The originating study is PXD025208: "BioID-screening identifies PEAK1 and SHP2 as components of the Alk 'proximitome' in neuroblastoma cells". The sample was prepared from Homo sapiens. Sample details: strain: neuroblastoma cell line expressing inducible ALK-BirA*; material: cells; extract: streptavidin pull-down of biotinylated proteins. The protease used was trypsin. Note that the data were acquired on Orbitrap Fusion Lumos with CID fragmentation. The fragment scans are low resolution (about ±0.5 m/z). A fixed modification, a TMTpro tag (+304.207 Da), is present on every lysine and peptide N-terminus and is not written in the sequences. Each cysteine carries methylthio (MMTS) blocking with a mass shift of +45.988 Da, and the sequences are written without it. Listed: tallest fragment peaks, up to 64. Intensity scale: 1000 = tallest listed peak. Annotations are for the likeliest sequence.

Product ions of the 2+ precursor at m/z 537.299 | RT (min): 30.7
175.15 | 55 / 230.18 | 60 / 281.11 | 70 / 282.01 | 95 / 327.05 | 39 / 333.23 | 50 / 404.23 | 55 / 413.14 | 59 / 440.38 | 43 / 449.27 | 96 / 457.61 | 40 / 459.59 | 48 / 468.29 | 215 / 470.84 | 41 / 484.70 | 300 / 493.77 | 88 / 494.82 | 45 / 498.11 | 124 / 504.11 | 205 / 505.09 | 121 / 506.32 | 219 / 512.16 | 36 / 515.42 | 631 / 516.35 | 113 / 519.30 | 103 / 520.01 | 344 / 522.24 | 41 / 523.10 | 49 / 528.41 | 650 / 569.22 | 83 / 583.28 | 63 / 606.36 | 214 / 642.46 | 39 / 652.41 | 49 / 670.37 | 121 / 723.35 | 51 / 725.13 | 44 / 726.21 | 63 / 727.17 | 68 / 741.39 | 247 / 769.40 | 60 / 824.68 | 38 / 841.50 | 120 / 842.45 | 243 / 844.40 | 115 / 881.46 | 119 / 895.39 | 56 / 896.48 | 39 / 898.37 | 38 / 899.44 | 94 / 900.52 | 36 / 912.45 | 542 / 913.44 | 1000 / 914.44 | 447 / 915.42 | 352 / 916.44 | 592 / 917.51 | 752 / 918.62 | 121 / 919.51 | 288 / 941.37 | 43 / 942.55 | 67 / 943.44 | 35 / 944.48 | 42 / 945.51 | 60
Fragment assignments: 175.15 y1 +R; 333.23 y3 +TG; 404.23 y4 +A; 606.36 y6 +TT; 468.29 b1 +Y; 569.22 b2 +T; 670.37 b3 +T; 741.39 b4 +A; 842.45 b5 +T; 899.44 b6 +G; 652.41 b3-H2O; 723.35 b4-H2O; 881.46 b6-H2O; 440.38 a1; 642.46 a3; 528.41 precursor-H2O++; 900.52 b6 M+1
Best hit: YTTATGR 99%
Modifications: only the fixed ones
Calculated mass: 1072.5838 Da
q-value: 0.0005
From protein: Methylcrotonoyl-CoA carboxylase subunit alpha, mitochondrial (MCCC1, Q96RQ3)
Location: 41-47
Observed mass: 1072.583 Da
Stretches of unproven order: none